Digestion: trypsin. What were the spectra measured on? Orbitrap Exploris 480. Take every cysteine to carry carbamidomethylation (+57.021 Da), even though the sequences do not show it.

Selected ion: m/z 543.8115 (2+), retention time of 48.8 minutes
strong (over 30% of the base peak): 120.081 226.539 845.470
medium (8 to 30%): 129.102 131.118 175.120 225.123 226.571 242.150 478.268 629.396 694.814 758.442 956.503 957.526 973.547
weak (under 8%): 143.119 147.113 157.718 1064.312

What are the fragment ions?
845.47,y7
175.12,y1
242.15,b2
956.50,y8-NH3
478.27,y8-H2O^2
973.55,y8
225.12,b2-NH3
629.40,y5
758.44,y6

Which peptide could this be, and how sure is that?
IQSELEVLR
Confidence: 99%